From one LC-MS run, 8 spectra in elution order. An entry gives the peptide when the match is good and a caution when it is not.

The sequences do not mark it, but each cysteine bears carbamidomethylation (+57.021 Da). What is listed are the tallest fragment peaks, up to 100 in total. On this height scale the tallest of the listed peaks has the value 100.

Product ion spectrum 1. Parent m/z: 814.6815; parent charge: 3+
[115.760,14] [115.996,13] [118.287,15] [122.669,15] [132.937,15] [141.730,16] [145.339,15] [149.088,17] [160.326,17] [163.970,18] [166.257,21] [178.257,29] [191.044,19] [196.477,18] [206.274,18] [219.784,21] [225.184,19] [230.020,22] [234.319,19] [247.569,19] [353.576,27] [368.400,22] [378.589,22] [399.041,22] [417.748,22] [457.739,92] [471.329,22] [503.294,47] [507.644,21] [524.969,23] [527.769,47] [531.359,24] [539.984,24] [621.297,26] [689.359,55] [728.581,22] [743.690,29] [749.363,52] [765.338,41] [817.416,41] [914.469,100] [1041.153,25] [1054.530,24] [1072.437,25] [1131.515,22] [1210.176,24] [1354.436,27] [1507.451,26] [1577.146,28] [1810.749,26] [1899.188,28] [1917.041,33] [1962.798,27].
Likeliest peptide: LPAPQEDTAS(ph)EAGT(ph)PQGEVQTR
Reliability: 35%
Next best: LPAPQEDT(ph)ASEAGT(ph)PQGEVQTR (prob. 20%)
Too few site-determining ions to place the modification firmly.
Annotated peaks (top candidate): {"y8": 914.47, "y8²⁺": 457.74, "y6": 689.36, "y10-H3PO4²⁺": 527.77, "y4": 503.29, "y7": 817.42, "b10-H2O": 1072.44, "y10-H3PO4": 1054.53}

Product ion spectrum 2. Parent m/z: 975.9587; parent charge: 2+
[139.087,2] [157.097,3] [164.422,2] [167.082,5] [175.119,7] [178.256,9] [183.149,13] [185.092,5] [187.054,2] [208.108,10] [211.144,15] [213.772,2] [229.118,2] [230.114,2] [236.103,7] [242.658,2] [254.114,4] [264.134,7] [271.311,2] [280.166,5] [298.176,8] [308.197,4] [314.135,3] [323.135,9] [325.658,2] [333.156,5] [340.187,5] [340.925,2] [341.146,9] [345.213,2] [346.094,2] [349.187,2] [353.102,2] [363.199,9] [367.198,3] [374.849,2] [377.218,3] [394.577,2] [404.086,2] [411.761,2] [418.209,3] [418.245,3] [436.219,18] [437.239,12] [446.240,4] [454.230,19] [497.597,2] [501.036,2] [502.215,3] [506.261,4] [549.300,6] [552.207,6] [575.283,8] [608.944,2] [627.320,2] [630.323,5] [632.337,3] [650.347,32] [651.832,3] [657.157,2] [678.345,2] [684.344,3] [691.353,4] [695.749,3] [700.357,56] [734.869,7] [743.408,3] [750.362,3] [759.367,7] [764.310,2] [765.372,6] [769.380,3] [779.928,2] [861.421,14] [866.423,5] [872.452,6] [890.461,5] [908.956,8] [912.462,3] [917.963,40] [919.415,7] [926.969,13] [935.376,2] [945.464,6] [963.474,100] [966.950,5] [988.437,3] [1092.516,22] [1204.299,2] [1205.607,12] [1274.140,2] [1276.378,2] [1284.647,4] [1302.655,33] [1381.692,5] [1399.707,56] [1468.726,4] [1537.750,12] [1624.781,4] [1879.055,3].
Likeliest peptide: LPSSS(ph)PPLEPTDTSVTSR
Reliability: 98%
Annotated peaks: {"y9": 963.47, "y13": 1399.71, "y13²⁺": 700.36, "y12": 1302.66, "y6": 650.35, "y10": 1092.52, "b5-H3PO4": 454.23, "b2": 211.14, "precursor-H3PO4²⁺": 926.97, "a2": 183.15, "int(PPLE)": 437.24, "y11": 1205.61, "y3": 363.20, "b3": 298.18, "y1": 175.12, "y17²⁺": 919.42, "y14-H3PO4²⁺": 734.87, "y5": 549.30, "y7": 765.37, "y9-H2O": 945.46, "b5": 552.21, "int(PS)": 185.09, "int(PLE)": 340.19, "precursor-H2O²⁺": 966.95, "b3-H2O": 280.17, "int(PS-H2O)": 167.08, "y13-H2O": 1381.69, "b9-H3PO4": 890.46, "y8": 866.42, "y14-H3PO4": 1468.73, "y13-H2O²⁺": 691.35, "y12-H2O": 1284.65, "int(PPL)": 308.20, "int(PS-CO)": 157.10, "int(PTDTS)": 502.22, "y6-H2O": 632.34, "y12²⁺": 651.83, "b9": 988.44, "int(PTD)": 314.14, "b4-H2O": 367.20}

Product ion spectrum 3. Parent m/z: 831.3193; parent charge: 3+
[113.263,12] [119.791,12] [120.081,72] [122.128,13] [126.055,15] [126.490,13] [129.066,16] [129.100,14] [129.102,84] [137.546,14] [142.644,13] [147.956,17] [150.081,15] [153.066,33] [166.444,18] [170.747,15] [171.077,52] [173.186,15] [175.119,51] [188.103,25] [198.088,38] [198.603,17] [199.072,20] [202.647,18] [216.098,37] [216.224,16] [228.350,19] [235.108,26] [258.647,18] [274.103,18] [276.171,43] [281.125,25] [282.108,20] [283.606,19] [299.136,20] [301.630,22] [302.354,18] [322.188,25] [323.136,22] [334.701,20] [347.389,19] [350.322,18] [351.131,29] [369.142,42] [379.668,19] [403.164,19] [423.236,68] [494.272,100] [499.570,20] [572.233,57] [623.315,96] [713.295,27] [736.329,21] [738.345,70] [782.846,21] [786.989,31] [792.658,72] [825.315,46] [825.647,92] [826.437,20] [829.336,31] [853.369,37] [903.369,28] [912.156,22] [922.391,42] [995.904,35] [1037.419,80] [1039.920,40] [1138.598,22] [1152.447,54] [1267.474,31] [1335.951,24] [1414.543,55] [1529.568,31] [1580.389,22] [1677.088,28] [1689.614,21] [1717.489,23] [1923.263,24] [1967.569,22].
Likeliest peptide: QSTSADFKDFDDDS(ph)DDEATFR
Reliability: 99%
Annotated peaks: {"y4": 494.27, "y5": 623.32, "precursor-NH3³⁺": 825.65, "y9-H3PO4": 1037.42, "imm. F": 120.08, "y6": 738.35, "y3": 423.24, "b6-H2O": 572.23, "y12-H3PO4": 1414.54, "y10-H3PO4": 1152.45, "y1": 175.12, "precursor-H2O³⁺": 825.32, "int(FK)": 276.17, "y8-H3PO4": 922.39, "b2-H2O": 198.09, "y7": 853.37, "b2": 216.10, "y17-H3PO4²⁺": 995.90, "y14-H3PO4²⁺": 829.34, "y13-H3PO4": 1529.57, "y11-H3PO4": 1267.47, "y2": 322.19, "a2": 188.10, "b2-NH3": 199.07, "b3-H2O": 299.14, "int(SAD)": 274.10}

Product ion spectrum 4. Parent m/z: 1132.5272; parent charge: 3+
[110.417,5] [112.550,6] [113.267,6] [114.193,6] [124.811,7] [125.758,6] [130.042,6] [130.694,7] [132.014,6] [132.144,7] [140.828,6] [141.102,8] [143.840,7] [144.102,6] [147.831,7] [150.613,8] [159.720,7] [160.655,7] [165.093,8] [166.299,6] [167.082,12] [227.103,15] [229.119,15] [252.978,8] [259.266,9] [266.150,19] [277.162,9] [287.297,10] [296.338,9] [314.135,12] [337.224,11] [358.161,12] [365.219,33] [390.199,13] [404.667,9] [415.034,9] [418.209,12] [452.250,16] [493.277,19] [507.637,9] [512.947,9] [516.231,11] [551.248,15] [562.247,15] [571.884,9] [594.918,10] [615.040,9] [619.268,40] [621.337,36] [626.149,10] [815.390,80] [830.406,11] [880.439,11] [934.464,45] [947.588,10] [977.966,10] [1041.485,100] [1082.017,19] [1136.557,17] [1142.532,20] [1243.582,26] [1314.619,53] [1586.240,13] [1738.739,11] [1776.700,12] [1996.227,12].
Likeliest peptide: VEEASPPAVQQPTDPAS(ph)PTVATTPEPVGGDAGDK
Reliability: 75%
Next best: VEEASPPAVQQPT(ph)DPASPTVATTPEPVGGDAGDK (prob. 10%); VEEASPPAVQQPTDPASPT(ph)VATTPEPVGGDAGDK (prob. 5%)
Too few site-determining ions to place the modification firmly.
Annotated peaks (top candidate): {"y11": 1041.49, "y9": 815.39, "y14": 1314.62, "y7": 619.27, "int(PPAVQQ)": 621.34, "int(PPAV)": 365.22, "y13": 1243.58, "y12": 1142.53, "int(PPA)": 266.15, "int(PPAVQ)": 493.28, "b11": 1136.56, "int(PE)": 227.10, "b2": 229.12, "y6": 562.25, "y4": 390.20, "int(PTD)": 314.14, "b3": 358.16, "b5": 516.23, "b9": 880.44}

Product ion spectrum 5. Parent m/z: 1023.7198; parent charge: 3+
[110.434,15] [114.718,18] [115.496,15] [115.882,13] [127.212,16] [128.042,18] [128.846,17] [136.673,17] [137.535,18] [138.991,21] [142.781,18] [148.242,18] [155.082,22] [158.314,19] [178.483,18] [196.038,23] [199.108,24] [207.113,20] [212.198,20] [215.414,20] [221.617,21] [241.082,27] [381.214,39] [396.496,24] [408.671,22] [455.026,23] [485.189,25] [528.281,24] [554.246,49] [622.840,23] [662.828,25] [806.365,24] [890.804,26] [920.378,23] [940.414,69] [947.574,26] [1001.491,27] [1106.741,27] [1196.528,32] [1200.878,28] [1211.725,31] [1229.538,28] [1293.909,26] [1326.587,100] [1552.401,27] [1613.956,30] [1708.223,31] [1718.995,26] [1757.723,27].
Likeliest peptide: QDEDS(ph)DSEM(ox)GPPTEEPEEEDGAAFSFK
Reliability: 30%
Next best: QDEDSDS(ph)EM(ox)GPPTEEPEEEDGAAFSFK (prob. 25%)
Too few site-determining ions to place the modification firmly.
Annotated peaks (top candidate): {"y12": 1326.59, "y17²⁺": 940.41, "int(PPTEE)": 554.25, "y3": 381.21, "y11": 1229.54, "int(EEPE)": 485.19, "y4": 528.28}

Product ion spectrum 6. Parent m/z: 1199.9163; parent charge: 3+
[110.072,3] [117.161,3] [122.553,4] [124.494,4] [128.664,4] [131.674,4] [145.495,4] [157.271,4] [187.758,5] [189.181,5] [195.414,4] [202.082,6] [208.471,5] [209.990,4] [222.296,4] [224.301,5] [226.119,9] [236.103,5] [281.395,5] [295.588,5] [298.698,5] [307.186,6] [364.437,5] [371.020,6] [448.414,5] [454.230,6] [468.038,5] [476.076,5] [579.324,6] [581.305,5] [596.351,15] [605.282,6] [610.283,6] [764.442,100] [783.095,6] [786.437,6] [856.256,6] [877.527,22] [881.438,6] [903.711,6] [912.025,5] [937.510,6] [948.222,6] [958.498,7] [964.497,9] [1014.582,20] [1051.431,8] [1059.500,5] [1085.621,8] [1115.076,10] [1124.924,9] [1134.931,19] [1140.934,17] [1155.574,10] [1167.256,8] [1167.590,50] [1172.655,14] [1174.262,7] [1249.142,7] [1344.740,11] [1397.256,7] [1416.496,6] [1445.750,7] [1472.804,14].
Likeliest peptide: S(ph)SPQLDPLRKS(ph)PTMEQAVQTASAHLPAPAPVGR
Reliability: 50%
Next best: SS(ph)PQLDPLRKS(ph)PTMEQAVQTASAHLPAPAPVGR (prob. 35%)
Too few site-determining ions to place the modification firmly.
Annotated peaks (top candidate): {"y8": 764.44, "y9": 877.53, "y10": 1014.58, "y6": 596.35, "y12": 1172.66, "y15": 1472.80, "y14": 1344.74, "y22²⁺": 1115.08, "int(PQ)": 226.12, "precursor-H3PO4³⁺": 1167.26, "y11": 1085.62, "y27²⁺": 1445.75, "y16²⁺": 786.44, "b6-H3PO4": 610.28, "int(PQLD)": 454.23, "y6-NH3": 579.32, "imm. H": 110.07}

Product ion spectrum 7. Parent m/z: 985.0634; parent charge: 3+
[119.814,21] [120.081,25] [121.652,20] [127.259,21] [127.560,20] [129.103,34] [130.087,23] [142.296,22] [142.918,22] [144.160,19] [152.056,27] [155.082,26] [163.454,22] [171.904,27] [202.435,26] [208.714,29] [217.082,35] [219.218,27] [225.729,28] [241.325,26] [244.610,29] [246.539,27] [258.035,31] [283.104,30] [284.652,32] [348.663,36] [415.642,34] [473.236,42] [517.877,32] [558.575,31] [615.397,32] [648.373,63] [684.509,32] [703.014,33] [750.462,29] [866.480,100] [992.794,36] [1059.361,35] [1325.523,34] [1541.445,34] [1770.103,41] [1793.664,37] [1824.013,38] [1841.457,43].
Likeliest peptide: SEDDSAKFDSNEEDT(ph)AS(ph)VFAPSFGLK
Reliability: 35%
Next best: SEDDS(ph)AKFDSNEEDTAS(ph)VFAPSFGLK (prob. 10%); SEDDS(ph)AKFDSNEEDT(ph)ASVFAPSFGLK (prob. 5%)
Too few site-determining ions to place the modification firmly.
Annotated peaks (top candidate): {"y8": 866.48, "y6": 648.37, "b2": 217.08, "y1-H2O": 129.10, "b12": 1325.52, "imm. F": 120.08, "y1-NH3": 130.09}

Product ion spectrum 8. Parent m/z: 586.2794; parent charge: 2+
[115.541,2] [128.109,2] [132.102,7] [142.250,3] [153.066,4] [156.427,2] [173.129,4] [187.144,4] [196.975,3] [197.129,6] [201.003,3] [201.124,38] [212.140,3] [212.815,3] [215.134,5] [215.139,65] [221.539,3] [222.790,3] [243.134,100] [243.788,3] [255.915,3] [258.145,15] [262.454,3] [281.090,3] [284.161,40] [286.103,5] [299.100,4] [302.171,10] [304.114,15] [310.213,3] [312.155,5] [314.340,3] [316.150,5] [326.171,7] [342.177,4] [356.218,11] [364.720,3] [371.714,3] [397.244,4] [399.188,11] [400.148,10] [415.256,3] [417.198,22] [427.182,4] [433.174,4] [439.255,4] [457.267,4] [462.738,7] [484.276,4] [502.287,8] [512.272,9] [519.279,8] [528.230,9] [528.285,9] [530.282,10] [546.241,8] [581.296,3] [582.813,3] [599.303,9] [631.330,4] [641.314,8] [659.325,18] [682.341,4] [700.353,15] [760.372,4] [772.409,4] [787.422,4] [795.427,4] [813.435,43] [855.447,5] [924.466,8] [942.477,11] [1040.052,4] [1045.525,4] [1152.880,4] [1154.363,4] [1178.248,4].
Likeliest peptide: IELTSDLTS(ph)L
Reliability: 99%
Annotated peaks: {"b2": 243.13, "a2": 215.14, "y2-H3PO4": 201.12, "int(LTSD)": 417.20, "b6": 659.33, "int(TSD)": 304.11, "b9-H3PO4": 942.48, "b3": 356.22, "y3-H3PO4": 302.17, "y5-H3PO4": 530.28, "y3": 400.15, "b6-H2O": 641.31, "y1": 132.10, "int(TSD-H2O)": 286.10, "int(SDL)": 316.15, "b8-H2O": 855.45, "b4": 457.27, "a6": 631.33, "b4-H2O": 439.26, "b7": 772.41, "y2": 299.10, "y2-H2O": 281.09, "y4-H3PO4": 415.26}

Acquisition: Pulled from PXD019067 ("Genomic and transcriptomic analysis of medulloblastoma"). Sample origin: Mus musculus. enzyme=trypsin. Data acquired on LTQ Orbitrap Elite.